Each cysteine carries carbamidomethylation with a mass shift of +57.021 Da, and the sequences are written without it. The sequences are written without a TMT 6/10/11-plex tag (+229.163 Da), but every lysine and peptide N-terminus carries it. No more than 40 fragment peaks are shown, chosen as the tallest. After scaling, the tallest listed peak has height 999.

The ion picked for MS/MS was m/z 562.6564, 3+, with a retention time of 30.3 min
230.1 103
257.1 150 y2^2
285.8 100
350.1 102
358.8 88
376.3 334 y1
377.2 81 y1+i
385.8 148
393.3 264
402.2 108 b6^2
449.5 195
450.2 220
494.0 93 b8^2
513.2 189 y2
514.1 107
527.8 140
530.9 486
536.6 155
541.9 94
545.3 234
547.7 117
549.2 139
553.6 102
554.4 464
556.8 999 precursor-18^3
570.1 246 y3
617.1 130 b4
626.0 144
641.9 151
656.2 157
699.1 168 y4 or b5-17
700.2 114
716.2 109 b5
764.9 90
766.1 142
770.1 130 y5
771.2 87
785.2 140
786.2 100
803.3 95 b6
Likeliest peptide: TSAQVSLAEGHK (prob. 99%)
Molecular formula: C67[13C]8H126N18[15N]2O23; Theoretical neutral mass: 1684.9514 Da; Precursor error: -2.4 ppm; Intensity explained: 39%; Bond coverage: 8 of 11; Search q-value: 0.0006; Protein match: von Willebrand factor A domain-containing protein 5A (AW551984, Q8BGF0); Protein positions: 212-223; Organism: Mus musculus; Stretches of unproven order: T1-Q4

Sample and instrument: Derived from Mus musculus. The digesting enzyme was trypsin. The peptide ions were fragmented by CID. MS2 resolution: low (0.5 m/z tolerance).